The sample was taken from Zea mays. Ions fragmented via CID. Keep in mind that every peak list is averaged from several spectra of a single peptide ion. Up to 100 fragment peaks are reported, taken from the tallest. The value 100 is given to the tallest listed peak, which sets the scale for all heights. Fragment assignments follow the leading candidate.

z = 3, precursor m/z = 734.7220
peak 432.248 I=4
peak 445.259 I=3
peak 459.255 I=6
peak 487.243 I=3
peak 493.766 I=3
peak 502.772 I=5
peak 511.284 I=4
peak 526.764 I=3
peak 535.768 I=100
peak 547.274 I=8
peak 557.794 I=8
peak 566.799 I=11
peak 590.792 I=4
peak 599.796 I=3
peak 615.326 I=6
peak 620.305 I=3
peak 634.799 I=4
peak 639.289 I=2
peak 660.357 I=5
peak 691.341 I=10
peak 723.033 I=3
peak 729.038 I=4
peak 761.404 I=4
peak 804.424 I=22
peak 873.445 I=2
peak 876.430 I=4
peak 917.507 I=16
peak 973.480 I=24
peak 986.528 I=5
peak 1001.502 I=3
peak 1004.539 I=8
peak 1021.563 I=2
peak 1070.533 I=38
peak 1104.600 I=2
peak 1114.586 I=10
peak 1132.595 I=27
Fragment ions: 432.248 -> y4, 547.274 -> y5, 660.357 -> y6, 761.404 -> y7, 876.430 -> y8, 973.480 -> y9, 487.243 -> y9++, 1070.533 -> y10, 535.768 -> y10++, 599.796 -> y11++, 620.305 -> b7, 691.341 -> b8, 804.424 -> b9, 917.507 -> b10, 459.255 -> b10++, 1004.539 -> b11, 502.772 -> b11++, 1132.595 -> b12, 566.799 -> b12++, 615.326 -> b13++, 526.764 -> y10-H2O++, 590.792 -> y11-H2O++, 634.799 -> y12-NH3++, 986.528 -> b11-H2O, 493.766 -> b11-H2O++, 1114.586 -> b12-H2O, 557.794 -> b12-H2O++, 1104.600 -> a12, 729.038 -> p-NH3+++, 639.289 -> PPDTIN(deam) internal
Peptide: GGGPTHLAILSQPPDTIN(deam)GSIR
Confidence: firm, 99%
Close rivals: none found
Matched intensity: 95%
Bonds covered: 12 of 21
Protein match: Phosphoenolpyruvate carboxylase 1 (PEP1, P04711)
Position in protein: 648-669